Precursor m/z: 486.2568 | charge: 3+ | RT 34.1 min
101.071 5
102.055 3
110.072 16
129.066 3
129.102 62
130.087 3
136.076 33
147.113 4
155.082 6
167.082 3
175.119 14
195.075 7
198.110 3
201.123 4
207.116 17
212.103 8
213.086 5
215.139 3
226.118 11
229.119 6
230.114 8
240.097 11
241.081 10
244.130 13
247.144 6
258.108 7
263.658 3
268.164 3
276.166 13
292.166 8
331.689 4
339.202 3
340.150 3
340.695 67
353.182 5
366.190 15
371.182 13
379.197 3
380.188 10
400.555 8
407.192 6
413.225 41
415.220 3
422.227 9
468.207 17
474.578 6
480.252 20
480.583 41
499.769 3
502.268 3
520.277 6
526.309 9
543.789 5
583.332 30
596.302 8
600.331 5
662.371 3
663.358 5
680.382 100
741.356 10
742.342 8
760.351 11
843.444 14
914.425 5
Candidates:
1. QELDKYPGIHTR | secure, 99%
Mods: none; Bonds covered: 9 of 11; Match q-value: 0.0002; Organism: Bos taurus; Termini: one end was not made by the enzyme; Residues the ladder does not order: Q1-E2, D4-K5
Assignments: a1 (101.071); immonium E (102.055); immonium H (110.072); immonium Y (136.076); int(PG) (155.082); y1 (175.119); y3-H2O²⁺ (198.110); int(LD-CO) (201.123); y3²⁺ (207.116); int(LD) (229.119); a2 (230.114); b2-H2O (240.097); b2-NH3 (241.081); int(DK) (244.130); b2 (258.108); y4²⁺ (263.658); int(PGI) (268.164); y2 (276.166); y5²⁺ (292.166); y6-H2O²⁺ (331.689); y6²⁺ (340.695); b3-H2O (353.182); b6-H2O²⁺ (380.188); y10³⁺ (400.555); int(DKY) (407.192); y3 (413.225); y7²⁺ (422.227); b4-H2O (468.207); prec-H2O³⁺ (480.252); prec-NH3³⁺ (480.583); int(LDKY) (520.277); y4 (526.309); y9²⁺ (543.789); y5 (583.332); b5-H2O (596.302); y10²⁺ (600.331); y6-H2O (662.371); y6-NH3 (663.358); y6 (680.382); b6-NH3 (760.351); y7 (843.444); b8-NH3 (914.425)

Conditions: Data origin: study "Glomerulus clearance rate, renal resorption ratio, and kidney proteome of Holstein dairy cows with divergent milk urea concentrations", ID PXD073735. Organism: Bos taurus. Sample details: strain: German Holstein; material: kidney cortex and medulla; medium: total mixed ration, 15% crude protein. Protein digestion was performed with trypsin. Data acquired on Q Exactive HF.